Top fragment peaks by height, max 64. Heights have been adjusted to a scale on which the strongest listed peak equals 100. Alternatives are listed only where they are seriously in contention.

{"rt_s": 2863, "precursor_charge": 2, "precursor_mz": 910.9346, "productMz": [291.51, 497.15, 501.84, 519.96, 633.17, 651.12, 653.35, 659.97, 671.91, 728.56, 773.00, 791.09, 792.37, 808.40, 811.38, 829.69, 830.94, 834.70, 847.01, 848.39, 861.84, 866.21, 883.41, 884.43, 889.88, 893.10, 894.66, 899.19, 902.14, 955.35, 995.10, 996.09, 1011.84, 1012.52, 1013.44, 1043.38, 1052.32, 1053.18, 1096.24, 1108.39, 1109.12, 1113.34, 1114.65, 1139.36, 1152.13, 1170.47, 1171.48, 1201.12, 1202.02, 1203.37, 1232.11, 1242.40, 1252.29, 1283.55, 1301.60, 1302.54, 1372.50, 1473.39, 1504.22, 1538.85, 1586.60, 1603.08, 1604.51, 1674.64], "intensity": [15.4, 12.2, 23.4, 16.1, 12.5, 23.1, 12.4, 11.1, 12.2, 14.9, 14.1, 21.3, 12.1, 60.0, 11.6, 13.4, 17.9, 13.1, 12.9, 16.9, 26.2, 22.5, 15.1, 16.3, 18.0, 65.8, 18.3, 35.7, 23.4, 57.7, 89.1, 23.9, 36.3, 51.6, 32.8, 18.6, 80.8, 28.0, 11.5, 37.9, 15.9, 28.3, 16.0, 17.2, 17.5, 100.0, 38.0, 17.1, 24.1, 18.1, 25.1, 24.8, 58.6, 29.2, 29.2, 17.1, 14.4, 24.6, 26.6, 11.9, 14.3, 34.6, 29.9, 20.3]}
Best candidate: SLFTAMGTGFGGDFDVAK (99%)
Molecular formula: C82H121N19O26S
Error: +5.2 ppm
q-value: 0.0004
Protein match: DNA gyrase subunit B (gyrB, A0A2T5IIJ3)
Location: 480-497
Species: Trichococcus patagoniensis
Order not shown by the fragments: S1-F3, G11-D13, F14-A17
Annotation: 808.40 y8, 955.35 y9, 1012.52 y10, 1113.34 y11, 1170.47 y12, 1301.60 y13, 1372.50 y14, 1473.39 y15, 519.96 b5, 651.12 b6, 866.21 b9, 1242.40 b13, 1674.64 b17, 1283.55 y13-18, 633.17 b6-18, 848.39 b9-18, 1052.32 b11-18, 902.14 p-18(2+), 1053.18 b11-18+i, 1171.48 y12+i, 1302.54 y13+i

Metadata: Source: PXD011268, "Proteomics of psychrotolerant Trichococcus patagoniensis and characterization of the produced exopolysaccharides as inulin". This one is from Trichococcus patagoniensis. Experimental condition: strain: DSM 18806T; material: cells; treatment: growth at 30 °C; extract: French press lysate, in-gel tryptic digest; fraction: gel slice a. Proteins were digested with trypsin. The instrument was LTQ Orbitrap, and the fragmentation method was CID. Fragment masses are of low resolution, good to about 0.5 m/z.